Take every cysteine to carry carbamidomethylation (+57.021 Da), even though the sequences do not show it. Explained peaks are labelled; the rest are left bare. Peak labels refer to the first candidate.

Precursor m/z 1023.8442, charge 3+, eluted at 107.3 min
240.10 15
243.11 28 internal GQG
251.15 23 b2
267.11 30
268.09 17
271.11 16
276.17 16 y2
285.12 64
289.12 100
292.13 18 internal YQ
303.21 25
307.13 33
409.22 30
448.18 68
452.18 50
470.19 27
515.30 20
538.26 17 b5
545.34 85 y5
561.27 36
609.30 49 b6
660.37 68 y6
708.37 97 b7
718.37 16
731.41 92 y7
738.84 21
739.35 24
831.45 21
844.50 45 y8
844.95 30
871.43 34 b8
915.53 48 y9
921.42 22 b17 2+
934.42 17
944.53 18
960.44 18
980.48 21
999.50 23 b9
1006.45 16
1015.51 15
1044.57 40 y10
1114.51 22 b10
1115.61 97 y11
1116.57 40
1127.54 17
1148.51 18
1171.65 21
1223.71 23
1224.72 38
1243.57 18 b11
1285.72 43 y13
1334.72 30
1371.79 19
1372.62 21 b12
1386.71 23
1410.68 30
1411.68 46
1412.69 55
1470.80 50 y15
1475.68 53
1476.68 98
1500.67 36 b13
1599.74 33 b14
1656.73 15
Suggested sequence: HIDTAAVYQDEEQVGQGIAEAIAN(deam)GLVTR 0.99
Formula: C131H209N37O48; Precursor mass error: +1.9 ppm; Cleavages seen: 21 of 28; Precursor neutral mass: 3068.511 Da; Stretches of unproven order: H1-I2, D3-A5, G15-Q16, G25-V27, T28-R29

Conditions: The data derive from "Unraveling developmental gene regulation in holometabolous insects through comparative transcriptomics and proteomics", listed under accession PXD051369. This one is from Bombyx mori. Experimental condition: material: whole animal; time: pupa, day 3 post-pupation; stage: pupa. Proteins were proteolysed with trypsin. Spectra from Orbitrap Exploris 480, fragmentation method HCD.